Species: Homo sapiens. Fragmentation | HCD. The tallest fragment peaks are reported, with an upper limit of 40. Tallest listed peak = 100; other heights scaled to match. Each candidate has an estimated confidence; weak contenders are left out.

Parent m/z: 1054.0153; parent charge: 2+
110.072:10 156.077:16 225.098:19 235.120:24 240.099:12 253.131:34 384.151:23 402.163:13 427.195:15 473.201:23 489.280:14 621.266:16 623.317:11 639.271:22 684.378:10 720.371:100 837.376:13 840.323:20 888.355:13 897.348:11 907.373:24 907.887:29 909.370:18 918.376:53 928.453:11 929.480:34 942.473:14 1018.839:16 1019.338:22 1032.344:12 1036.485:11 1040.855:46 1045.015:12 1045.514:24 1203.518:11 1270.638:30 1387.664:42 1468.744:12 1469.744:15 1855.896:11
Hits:
  HSPTSEPTPPGDALPPVSSPH 0.90
Modified residues: none; Formula: C92H139N25O32; Theoretical neutral mass: 2106.0018 Da; Intensity explained: 49%; Backbone bonds with an ion: 9 of 20; Observed mass: 2106.016 Da
Assigned peaks:
| m/z | ion |
|---|---|
| 156.077 | y1+ |
| 253.131 | y2+ |
| 427.195 | y4+ |
| 623.317 | y6+ |
| 720.371 | y7+ |
| 1270.638 | y13+ |
| 1468.744 | y15+ |
| 225.098 | b2+ |
| 639.271 | b6+ |
| 837.376 | b8+ |
| 1203.518 | b12+ |
| 1387.664 | b14+ |
| 235.120 | y2-H2O+ |
| 621.266 | b6-H2O+ |
| 1045.015 | prec-H2O++ |
| 110.072 | immonium H |
| 1045.514 | prec-H2O++ isotope |
| 1469.744 | y15+ isotope |